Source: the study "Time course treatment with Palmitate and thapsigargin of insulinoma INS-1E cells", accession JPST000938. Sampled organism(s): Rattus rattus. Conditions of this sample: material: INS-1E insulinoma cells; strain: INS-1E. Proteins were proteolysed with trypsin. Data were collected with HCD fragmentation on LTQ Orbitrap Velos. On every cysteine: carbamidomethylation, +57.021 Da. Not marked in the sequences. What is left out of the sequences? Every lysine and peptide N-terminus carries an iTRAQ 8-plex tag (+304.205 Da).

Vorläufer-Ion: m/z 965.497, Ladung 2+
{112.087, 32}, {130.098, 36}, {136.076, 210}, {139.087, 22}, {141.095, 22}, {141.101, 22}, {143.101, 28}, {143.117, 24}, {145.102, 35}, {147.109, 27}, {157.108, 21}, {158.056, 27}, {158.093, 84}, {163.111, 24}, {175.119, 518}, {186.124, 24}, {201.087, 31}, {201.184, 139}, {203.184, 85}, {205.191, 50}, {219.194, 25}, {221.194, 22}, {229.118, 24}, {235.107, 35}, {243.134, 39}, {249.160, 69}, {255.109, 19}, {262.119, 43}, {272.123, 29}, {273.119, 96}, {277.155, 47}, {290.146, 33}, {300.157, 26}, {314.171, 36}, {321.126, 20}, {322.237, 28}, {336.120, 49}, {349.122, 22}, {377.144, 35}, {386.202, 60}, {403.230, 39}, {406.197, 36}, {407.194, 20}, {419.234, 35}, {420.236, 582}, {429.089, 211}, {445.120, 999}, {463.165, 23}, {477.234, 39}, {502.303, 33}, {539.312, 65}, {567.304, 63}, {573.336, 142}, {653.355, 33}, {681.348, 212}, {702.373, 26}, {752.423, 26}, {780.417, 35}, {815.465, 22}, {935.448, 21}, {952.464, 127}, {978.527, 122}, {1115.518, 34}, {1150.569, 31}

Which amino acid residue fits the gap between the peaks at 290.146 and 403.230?
The gap equals 113.084 and corresponds to leucine or isoleucine (L/I), which has a residue mass of 113.084.

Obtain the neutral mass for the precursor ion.
The expression (m/z − 1.00728) × 2 evaluates to 1928.979 Da.

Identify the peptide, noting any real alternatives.
DFNVGDYIEAVLDR - almost certain

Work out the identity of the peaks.
112.087 is imm(R-NH3), 136.076 is imm(Y), 157.108 is y1-H2O, 158.093 is y1-NH3, 175.119 is y1, 201.087 is internal EA, 229.118 is internal LD, 243.134 is internal IE, 249.160 is internal YI-CO, 262.119 is internal FN, 272.123 is internal VGD, 273.119 is y2-NH3, 277.155 is internal YI, 290.146 is y2, 300.157 is internal EAV, 314.171 is internal IEA, 336.120 is internal GDY, 386.202 is y3-NH3, 403.230 is y3, 406.197 is internal YIE, 407.194 is internal YIE isotope, 420.236 is b1, 477.234 is internal YIEA, 502.303 is y4, 539.312 is a2, 567.304 is b2, 573.336 is y5, 653.355 is a3, 681.348 is b3, 702.373 is y6, 752.423 is a4, 780.417 is b4, 815.465 is y7, 935.448 is b6-NH3, 952.464 is b6, 978.527 is y8, 1115.518 is b7, 1150.569 is y10

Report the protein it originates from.
Glycogen phosphorylase, brain form (Pygb, P53534, Rattus norvegicus), residues 257 to 270.

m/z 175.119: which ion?
Ion: y1. m/z: 175.119. Corresponds to the last residue (R), charge 1+.